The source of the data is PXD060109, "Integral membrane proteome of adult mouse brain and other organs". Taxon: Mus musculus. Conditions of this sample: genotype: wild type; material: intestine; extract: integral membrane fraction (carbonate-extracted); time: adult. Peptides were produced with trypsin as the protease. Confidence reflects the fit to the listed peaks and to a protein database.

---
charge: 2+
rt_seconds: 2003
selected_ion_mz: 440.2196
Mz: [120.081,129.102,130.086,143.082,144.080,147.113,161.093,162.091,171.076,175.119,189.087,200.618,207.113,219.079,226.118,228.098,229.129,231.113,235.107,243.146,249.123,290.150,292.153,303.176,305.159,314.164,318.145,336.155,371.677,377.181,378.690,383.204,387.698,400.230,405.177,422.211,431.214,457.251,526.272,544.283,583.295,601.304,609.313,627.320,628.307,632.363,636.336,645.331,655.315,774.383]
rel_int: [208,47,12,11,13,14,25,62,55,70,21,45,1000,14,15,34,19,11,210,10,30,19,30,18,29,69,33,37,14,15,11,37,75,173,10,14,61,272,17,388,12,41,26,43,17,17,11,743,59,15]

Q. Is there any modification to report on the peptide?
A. Nope.

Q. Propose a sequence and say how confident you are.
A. SFTSGPGAR (confident)

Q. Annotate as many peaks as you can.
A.
120.08	imm. F
161.09	int(TS-CO)
171.08	int(TS-H2O)
175.12	y1
189.09	int(TS)
200.62	y4++
207.11	a2
226.12	int(PGA)
229.13	y5++
231.11	int(FT-H2O)
235.11	b2
249.12	int(FT)
303.18	y3
314.16	y7-H2O++
318.15	b3-H2O
336.16	b3
383.20	y4-NH3
387.70	y8-H2O++
400.23	y4
405.18	b4-H2O
431.21	precursor-H2O++
457.25	y5
526.27	y6-H2O
544.28	y6
627.32	y7-H2O
628.31	y7-NH3
645.33	y7
774.38	y8-H2O

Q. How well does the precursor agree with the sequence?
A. Theoretical m/z = 440.2196, thus error = 0.0 ppm.

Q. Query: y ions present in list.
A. y1, y3, y4, y5, y6 and y7.